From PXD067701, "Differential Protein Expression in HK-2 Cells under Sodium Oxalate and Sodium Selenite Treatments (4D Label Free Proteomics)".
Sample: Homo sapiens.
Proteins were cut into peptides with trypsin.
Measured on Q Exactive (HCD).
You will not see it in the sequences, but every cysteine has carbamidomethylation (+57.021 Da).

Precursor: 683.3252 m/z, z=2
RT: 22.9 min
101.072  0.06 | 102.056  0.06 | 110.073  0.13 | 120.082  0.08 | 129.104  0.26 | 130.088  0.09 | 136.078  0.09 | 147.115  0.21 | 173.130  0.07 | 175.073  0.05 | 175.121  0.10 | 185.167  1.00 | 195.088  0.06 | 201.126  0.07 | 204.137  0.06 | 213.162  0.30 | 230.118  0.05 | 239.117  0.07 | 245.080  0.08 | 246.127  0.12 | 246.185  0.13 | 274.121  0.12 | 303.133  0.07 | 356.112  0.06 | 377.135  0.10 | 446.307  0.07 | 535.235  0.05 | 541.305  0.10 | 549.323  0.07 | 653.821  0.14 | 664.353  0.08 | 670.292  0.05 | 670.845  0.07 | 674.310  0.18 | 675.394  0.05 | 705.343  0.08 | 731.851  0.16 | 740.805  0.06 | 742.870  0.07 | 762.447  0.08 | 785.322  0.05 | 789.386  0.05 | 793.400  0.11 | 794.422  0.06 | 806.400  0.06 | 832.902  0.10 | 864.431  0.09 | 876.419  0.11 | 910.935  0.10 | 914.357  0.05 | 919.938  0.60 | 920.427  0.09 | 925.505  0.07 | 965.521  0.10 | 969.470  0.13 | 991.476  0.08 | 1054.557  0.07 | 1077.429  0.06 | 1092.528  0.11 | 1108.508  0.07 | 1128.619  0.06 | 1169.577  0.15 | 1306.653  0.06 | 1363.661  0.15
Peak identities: {"175.121": "y1", "535.235": "y4", "705.343": "y6", "991.476": "y9", "1092.528": "y10", "274.121": "b2", "246.127": "a2", "102.056": "imm E"}
Peptide matches:
#1 SWTANTGIEACR (prob. 90%)
Chemical formula: C56H88N18O20S
Explained intensity: 10%
Bonds covered: 5 of 11
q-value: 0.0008
Stretches of unproven order: S1-W2, A4-T6, G7-I8, E9-C11